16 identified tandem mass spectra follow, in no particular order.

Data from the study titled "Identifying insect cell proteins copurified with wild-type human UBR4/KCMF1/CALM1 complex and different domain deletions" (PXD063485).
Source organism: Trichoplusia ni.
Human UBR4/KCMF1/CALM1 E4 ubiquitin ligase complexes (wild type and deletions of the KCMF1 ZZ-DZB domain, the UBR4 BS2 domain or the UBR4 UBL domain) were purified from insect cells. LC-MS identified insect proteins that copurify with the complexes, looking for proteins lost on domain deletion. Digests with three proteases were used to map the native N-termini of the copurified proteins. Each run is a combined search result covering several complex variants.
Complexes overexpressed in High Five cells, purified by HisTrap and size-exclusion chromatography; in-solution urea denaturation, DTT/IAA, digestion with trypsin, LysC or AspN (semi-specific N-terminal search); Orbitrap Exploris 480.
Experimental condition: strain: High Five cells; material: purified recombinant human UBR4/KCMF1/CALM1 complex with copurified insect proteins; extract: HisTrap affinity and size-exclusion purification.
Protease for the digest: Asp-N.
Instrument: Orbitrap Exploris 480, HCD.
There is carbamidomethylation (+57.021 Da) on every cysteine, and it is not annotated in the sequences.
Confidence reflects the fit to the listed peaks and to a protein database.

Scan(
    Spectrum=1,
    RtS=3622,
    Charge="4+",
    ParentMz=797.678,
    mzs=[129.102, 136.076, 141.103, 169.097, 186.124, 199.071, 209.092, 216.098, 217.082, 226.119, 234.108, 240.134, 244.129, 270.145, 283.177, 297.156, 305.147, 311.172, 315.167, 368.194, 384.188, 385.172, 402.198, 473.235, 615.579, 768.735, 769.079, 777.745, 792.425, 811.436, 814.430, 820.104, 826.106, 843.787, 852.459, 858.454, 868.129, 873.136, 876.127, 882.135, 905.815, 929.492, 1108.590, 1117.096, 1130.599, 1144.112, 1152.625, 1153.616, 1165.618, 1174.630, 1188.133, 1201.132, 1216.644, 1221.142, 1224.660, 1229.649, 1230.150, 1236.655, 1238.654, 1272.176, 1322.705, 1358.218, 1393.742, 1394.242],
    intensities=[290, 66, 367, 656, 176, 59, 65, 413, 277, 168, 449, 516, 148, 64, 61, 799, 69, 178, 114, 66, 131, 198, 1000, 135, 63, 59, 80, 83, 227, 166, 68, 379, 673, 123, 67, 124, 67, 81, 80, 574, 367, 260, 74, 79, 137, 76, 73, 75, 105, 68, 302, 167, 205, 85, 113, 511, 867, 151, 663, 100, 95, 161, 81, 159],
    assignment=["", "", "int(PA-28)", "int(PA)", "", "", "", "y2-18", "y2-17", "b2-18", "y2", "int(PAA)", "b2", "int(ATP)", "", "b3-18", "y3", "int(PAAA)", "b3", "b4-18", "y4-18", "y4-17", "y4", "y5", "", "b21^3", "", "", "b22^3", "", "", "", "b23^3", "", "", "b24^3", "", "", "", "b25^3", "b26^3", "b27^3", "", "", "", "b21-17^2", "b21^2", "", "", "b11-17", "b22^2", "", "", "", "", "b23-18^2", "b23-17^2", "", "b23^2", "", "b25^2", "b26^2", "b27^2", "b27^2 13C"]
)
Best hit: DKAAFMGTLKKDRIREEAAATATPAAAPAQS
Assignment confidence: 90%
Other candidates: n/a
Intensity explained: 77%

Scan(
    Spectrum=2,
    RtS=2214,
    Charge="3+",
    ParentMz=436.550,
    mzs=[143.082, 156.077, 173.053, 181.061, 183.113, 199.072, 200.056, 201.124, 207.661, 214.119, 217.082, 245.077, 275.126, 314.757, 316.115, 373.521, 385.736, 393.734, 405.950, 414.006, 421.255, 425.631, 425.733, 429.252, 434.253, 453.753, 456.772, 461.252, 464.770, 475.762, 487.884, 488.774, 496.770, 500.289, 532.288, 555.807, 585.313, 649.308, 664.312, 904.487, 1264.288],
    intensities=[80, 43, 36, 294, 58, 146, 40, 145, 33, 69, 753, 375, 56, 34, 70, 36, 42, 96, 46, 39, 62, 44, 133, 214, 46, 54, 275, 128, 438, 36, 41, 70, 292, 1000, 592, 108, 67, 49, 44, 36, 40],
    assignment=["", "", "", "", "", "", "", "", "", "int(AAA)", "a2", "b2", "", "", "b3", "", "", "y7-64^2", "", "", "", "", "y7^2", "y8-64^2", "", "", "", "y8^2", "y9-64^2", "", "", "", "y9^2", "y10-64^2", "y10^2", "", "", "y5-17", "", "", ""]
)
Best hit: DEAAAALTRM(+15.99)RS
Assignment confidence: 90%
Other candidates: n/a
Intensity explained: 67%

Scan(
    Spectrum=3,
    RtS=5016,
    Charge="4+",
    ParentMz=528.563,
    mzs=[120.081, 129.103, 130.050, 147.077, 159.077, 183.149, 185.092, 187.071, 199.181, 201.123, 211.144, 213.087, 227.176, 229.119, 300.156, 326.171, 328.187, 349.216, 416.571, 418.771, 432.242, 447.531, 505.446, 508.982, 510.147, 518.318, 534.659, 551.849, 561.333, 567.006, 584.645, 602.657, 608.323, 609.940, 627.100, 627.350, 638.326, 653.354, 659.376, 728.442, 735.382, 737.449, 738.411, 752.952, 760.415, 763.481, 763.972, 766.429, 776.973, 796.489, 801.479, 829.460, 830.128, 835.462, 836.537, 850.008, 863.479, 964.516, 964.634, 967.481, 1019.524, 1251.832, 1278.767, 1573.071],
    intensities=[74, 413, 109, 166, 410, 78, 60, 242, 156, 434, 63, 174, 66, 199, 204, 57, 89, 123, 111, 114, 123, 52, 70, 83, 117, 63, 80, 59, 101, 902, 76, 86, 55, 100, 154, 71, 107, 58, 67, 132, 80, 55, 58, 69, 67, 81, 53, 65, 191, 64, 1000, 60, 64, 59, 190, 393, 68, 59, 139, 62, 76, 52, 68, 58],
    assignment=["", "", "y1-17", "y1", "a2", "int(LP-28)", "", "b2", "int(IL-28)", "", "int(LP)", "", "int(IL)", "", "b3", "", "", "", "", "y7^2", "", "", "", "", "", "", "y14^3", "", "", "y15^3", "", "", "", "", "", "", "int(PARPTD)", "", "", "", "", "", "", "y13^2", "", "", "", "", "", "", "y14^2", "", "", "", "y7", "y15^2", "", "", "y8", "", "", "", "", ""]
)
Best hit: DAILPPARPTDKPLRLPLQ
Assignment confidence: 90%
Other candidates: n/a
Intensity explained: 50%

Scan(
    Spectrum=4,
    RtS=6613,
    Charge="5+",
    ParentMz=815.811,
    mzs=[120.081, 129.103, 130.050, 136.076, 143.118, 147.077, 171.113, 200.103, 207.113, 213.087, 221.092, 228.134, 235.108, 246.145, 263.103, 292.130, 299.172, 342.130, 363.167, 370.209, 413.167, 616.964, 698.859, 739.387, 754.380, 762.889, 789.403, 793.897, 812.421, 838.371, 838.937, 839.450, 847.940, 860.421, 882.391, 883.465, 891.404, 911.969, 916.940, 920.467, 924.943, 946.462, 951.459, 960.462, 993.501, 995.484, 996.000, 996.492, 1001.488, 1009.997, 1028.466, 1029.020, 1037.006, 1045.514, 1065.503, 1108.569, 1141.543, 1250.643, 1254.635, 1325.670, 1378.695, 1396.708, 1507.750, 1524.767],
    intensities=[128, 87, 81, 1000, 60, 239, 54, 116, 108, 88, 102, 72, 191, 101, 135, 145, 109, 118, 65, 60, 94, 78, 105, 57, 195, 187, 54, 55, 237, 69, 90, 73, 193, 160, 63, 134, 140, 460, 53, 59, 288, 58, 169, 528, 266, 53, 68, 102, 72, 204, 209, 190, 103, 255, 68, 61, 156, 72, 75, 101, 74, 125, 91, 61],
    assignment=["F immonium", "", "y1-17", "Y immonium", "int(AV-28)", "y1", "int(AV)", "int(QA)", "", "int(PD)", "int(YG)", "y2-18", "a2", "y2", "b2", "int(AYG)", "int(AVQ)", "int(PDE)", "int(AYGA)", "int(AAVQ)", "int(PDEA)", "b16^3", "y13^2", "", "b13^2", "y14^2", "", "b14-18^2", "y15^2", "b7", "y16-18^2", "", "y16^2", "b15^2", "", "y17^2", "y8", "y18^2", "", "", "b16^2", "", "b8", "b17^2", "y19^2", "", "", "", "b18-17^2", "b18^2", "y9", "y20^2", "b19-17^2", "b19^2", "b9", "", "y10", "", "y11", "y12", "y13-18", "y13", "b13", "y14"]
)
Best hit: DFFNGKELNKSINPDEAVAYGAAVQAAILHGDKSEEVQ
Assignment confidence: 99%
Other candidates: n/a
Intensity explained: 89%

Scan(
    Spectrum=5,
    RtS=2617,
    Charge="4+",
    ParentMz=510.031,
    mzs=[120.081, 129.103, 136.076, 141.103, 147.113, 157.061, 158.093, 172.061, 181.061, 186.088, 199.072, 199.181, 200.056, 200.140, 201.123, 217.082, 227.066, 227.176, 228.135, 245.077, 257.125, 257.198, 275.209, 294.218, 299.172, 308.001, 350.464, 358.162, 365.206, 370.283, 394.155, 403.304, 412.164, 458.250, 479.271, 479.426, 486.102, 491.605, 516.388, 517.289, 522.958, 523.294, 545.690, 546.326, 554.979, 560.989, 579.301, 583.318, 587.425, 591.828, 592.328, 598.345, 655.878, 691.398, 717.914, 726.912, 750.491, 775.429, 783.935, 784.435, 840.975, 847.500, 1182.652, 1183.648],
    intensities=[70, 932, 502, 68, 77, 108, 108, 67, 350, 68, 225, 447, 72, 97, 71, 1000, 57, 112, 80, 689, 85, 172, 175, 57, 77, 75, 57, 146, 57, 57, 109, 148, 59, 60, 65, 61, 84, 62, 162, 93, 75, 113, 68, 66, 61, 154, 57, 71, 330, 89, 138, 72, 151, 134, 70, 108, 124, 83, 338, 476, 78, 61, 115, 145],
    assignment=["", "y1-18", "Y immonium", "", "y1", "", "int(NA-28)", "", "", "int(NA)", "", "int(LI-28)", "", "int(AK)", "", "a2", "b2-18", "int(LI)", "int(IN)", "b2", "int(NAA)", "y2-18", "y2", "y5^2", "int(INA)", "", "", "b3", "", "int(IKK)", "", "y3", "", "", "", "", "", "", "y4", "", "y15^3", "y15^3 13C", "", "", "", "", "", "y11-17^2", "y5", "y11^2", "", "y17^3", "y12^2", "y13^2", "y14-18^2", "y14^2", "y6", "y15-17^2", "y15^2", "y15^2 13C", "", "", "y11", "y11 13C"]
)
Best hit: DELINAAKGSSNSYAIKKK
Assignment confidence: 99%
Other candidates: n/a
Intensity explained: 76%

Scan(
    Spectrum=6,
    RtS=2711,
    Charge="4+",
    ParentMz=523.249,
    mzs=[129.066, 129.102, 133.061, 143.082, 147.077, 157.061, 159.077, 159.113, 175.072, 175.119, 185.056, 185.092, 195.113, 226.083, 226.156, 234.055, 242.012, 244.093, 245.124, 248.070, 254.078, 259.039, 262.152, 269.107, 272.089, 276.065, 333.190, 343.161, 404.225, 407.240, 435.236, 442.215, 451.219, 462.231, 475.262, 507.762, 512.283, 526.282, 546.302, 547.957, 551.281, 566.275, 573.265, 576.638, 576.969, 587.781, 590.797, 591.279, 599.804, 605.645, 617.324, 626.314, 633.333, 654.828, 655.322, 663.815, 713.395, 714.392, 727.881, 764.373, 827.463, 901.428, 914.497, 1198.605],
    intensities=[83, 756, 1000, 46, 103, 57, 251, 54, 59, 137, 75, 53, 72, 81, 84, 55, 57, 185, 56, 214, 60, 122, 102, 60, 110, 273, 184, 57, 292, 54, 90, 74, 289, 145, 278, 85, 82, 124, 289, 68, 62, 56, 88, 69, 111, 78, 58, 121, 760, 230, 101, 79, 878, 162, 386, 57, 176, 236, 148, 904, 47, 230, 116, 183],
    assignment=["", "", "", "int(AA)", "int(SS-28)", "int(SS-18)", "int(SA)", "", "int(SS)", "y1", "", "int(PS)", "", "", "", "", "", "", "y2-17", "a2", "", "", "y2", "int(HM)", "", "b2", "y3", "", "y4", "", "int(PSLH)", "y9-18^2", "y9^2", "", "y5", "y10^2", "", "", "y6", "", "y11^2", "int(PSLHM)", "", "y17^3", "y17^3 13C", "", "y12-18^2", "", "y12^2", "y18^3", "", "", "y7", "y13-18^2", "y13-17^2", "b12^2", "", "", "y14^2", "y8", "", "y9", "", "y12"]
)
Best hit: DCSSSVKQPSLHMSAAAASR
Assignment confidence: 99%
Other candidates: n/a
Intensity explained: 63%

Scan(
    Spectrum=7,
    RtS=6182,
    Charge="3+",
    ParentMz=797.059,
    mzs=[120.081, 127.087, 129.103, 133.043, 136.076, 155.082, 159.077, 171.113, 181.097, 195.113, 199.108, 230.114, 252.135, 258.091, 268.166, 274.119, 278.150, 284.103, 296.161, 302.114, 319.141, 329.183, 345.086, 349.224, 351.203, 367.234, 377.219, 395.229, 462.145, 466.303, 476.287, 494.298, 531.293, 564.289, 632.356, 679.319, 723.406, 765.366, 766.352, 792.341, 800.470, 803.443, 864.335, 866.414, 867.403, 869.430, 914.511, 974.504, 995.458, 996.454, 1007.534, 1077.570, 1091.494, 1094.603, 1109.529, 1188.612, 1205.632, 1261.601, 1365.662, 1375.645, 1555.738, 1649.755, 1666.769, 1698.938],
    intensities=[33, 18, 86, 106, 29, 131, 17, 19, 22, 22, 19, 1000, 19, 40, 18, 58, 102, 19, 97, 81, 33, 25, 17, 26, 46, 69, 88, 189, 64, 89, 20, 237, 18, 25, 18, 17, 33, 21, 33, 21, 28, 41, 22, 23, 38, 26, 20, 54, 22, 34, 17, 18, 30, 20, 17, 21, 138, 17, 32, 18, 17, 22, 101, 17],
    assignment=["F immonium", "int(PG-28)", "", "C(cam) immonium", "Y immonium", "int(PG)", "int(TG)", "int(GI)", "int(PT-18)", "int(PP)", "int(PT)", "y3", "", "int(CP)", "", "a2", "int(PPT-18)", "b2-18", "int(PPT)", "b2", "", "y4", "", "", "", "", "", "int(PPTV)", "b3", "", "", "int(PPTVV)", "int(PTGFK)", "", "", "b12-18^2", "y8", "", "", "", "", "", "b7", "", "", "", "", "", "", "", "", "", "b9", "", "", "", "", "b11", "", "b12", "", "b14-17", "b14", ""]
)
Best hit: DWCPTGFKVGINYQPPTVVPGG
Assignment confidence: 90%
Other candidates: n/a
Intensity explained: 68%

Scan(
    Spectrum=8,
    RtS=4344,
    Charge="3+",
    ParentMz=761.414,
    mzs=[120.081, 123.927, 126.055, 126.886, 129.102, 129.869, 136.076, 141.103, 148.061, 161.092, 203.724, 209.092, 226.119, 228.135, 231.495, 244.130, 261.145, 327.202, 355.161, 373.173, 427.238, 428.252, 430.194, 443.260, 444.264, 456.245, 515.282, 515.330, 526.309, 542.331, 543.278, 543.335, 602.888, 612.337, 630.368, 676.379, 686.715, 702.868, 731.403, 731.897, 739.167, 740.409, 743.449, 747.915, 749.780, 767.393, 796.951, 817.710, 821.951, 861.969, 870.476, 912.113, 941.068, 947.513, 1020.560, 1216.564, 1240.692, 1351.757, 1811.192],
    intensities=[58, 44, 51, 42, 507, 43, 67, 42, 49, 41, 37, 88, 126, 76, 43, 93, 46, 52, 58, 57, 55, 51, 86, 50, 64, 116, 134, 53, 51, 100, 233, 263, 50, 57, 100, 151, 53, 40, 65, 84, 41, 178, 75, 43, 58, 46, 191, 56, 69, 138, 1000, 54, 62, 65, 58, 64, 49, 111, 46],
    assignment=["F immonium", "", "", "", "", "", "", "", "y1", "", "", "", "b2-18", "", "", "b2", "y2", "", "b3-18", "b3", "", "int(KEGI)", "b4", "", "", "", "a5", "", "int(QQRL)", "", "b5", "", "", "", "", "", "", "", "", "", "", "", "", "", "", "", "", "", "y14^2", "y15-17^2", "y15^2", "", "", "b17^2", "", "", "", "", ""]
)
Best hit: DKEGIPPDQQRLIFAGKQLE
Assignment confidence: 90%
Other candidates: n/a
Intensity explained: 39%

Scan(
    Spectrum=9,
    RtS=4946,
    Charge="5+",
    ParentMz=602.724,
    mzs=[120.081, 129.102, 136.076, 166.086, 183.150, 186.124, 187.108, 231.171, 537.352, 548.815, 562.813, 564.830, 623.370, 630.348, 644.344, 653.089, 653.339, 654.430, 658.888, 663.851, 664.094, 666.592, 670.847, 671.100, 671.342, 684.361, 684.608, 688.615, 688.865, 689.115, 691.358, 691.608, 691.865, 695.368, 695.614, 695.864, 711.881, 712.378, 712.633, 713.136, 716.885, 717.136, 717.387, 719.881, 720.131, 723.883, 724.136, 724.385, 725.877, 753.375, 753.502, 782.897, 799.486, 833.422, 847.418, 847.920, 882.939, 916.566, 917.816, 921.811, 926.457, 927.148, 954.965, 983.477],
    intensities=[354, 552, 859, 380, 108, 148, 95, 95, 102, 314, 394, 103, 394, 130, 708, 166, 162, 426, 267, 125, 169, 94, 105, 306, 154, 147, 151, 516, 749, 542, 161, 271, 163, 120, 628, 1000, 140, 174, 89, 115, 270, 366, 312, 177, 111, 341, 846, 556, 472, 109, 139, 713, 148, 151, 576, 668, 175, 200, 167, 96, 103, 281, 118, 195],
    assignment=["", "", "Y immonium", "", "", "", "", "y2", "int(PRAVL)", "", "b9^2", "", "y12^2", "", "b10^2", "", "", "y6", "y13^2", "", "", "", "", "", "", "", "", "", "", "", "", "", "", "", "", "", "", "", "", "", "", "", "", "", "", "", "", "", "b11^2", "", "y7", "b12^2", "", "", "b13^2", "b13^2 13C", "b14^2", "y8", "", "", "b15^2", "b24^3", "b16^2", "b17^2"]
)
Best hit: DLQRERINVYYNEASGGKYVPRAVLV
Assignment confidence: 99%
Other candidates: n/a
Intensity explained: 36%

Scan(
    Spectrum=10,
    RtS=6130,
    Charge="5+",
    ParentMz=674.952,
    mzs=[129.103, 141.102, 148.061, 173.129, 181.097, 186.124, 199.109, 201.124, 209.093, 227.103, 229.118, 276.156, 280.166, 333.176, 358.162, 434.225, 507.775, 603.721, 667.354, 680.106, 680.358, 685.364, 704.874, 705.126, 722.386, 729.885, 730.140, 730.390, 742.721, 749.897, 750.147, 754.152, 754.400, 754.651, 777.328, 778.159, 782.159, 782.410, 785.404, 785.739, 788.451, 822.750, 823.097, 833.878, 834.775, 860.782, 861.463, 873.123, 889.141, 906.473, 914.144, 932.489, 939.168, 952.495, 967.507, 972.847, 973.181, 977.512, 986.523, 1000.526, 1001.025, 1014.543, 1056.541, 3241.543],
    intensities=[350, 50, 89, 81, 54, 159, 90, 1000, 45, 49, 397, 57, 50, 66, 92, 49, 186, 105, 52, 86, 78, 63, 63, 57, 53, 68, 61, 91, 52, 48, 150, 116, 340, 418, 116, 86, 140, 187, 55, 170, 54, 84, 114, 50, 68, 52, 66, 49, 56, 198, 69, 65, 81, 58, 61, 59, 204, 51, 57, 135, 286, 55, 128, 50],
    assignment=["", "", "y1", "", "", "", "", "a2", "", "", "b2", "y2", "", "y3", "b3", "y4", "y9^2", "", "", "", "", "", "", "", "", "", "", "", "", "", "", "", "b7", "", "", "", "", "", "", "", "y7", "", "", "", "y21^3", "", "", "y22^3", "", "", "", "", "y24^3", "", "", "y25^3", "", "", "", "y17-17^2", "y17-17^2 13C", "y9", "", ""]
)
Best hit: DLEPTVVDEVRTGTYRQLFHPEQLITGKE
Assignment confidence: 90%
Other candidates: n/a
Intensity explained: 40%

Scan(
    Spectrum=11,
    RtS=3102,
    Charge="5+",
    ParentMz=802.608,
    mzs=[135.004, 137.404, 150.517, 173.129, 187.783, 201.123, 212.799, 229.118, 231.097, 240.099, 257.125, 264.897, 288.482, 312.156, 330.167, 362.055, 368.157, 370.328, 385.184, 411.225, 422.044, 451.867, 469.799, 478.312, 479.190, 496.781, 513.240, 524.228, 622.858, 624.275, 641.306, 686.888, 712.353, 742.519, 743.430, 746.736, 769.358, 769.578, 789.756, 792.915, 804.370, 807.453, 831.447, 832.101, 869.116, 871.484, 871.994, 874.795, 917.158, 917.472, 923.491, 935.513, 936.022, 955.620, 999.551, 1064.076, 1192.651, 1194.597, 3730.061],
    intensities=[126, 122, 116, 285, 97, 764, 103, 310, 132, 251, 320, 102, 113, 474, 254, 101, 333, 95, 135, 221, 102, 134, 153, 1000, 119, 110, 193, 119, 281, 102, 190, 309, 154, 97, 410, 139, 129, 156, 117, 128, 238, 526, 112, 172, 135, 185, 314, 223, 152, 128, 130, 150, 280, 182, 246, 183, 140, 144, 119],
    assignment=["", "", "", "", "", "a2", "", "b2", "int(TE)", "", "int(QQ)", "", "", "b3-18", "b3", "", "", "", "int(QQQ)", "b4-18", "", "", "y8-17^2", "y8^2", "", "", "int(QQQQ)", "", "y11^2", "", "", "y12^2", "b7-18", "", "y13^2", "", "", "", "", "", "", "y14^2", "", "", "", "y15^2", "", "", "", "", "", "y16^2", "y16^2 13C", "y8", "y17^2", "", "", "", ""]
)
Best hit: DLTVTEAEQQQQQQQQQQQQQLQSSDPSAKKRRL
Assignment confidence: 90%
Other candidates: n/a
Intensity explained: 54%

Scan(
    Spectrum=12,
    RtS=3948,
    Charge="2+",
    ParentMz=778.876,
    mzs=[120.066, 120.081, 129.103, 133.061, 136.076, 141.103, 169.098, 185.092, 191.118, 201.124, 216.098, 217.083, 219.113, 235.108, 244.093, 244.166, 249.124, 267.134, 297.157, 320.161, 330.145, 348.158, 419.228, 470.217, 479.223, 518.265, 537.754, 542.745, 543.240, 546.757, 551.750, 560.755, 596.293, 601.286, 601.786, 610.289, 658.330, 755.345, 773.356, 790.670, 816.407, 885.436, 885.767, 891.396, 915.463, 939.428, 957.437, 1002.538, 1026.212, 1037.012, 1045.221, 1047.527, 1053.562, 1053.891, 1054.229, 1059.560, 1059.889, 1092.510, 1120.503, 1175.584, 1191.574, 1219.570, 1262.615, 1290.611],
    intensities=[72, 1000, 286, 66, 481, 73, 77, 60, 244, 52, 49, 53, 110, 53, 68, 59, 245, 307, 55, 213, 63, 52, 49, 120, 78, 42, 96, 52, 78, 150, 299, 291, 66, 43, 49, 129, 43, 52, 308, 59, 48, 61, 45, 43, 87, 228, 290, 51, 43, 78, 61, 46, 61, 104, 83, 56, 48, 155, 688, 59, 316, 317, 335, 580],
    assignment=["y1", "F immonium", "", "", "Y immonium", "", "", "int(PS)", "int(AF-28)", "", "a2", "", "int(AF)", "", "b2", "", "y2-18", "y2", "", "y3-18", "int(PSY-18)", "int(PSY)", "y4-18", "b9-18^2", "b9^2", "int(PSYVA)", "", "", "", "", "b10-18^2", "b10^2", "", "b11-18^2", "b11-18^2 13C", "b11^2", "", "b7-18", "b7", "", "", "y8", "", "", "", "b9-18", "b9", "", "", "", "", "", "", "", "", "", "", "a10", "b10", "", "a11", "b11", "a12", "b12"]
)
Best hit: DQGNRTTPSYVAFT
Assignment confidence: 90%
Other candidates: n/a
Intensity explained: 77%

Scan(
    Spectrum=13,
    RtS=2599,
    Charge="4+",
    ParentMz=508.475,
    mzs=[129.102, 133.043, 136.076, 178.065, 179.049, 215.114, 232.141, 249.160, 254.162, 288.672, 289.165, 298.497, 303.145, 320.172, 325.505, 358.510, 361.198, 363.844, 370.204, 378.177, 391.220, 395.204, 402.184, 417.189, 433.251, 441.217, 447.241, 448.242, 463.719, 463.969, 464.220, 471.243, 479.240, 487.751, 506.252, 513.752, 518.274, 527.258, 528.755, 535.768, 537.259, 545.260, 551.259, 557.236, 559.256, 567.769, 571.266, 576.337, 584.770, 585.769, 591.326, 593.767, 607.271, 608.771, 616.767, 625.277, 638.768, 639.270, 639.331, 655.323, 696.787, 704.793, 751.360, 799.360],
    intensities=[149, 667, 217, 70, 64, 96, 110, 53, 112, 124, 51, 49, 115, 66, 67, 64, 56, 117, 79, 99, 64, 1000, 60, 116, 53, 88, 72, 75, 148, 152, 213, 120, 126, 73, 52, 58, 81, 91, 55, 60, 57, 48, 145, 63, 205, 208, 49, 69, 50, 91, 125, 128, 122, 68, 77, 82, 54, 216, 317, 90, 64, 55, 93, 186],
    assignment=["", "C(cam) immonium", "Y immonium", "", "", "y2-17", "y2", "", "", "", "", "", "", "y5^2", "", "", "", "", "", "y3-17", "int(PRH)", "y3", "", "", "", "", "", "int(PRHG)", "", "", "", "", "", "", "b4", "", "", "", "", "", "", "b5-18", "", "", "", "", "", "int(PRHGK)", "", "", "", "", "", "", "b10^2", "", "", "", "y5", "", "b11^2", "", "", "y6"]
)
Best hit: DPRHGKYM(+15.99)ACCMLYRG
Assignment confidence: 85%
Other candidates: n/a
Intensity explained: 41%

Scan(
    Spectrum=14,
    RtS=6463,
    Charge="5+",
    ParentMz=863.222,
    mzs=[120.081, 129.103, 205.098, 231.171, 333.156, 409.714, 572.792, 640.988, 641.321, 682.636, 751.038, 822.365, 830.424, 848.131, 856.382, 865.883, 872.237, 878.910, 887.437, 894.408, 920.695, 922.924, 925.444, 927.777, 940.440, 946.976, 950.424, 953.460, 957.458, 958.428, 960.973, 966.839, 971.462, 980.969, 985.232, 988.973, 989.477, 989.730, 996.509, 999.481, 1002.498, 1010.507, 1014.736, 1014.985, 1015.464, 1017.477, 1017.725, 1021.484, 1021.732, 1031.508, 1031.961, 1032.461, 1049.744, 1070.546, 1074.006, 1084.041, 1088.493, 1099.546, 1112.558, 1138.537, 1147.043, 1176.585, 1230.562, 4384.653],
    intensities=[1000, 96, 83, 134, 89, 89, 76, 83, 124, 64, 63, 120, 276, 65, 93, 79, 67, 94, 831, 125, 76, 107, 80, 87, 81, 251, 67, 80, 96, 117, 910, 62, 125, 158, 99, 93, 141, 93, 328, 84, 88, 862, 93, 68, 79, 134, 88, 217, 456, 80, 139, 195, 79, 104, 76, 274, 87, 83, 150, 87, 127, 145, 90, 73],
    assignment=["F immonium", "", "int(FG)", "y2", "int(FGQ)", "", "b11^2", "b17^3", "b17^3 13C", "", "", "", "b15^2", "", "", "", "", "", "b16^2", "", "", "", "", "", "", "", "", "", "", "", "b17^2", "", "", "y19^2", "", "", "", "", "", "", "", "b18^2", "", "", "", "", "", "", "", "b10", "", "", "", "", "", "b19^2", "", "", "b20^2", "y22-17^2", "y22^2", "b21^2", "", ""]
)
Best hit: DSVRSGPFGQIFRPDNFVFGQSGAGNNWAKGHYTEGAELV
Assignment confidence: 90%
Other candidates: n/a
Intensity explained: 51%

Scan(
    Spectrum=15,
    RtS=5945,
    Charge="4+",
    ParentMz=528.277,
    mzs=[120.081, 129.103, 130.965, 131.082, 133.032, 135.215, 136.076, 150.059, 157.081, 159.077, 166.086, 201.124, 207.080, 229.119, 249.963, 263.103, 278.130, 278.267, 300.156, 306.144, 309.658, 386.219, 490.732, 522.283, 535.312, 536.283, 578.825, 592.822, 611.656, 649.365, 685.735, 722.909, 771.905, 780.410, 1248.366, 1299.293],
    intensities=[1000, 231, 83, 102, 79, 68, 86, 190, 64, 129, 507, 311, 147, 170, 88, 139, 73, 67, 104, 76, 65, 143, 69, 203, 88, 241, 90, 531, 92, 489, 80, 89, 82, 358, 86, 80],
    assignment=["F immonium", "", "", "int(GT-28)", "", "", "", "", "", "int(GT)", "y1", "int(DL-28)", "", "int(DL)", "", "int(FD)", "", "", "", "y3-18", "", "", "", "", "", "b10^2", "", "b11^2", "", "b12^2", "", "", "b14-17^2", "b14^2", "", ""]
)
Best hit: DKKGSGERNVLIFDLGGGTF
Assignment confidence: 90%
Other candidates: n/a
Intensity explained: 64%

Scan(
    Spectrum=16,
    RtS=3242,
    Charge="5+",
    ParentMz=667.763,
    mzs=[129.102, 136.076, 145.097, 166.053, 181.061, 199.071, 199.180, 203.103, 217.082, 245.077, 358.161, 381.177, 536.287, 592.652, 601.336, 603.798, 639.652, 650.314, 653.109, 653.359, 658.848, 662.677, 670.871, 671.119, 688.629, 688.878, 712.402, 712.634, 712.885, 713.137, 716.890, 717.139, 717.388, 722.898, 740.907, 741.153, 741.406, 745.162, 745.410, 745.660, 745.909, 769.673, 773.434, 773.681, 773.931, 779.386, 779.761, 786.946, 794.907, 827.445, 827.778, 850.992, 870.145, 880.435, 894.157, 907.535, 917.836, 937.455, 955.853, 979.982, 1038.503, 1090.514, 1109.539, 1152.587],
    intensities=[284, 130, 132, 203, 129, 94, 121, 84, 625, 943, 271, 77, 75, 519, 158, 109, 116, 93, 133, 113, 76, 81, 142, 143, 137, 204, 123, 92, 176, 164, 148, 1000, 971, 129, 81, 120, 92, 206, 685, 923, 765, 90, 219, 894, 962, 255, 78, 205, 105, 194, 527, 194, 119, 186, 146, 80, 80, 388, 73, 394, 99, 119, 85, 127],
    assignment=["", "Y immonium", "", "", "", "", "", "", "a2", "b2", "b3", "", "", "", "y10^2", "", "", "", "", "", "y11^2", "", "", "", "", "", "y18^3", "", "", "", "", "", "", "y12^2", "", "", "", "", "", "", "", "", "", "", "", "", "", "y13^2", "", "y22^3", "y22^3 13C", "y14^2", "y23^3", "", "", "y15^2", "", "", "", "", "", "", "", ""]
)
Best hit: DELINAAKGSSNSYAIKKKDELERVAKSNR
Assignment confidence: 90%
Other candidates: n/a
Intensity explained: 23%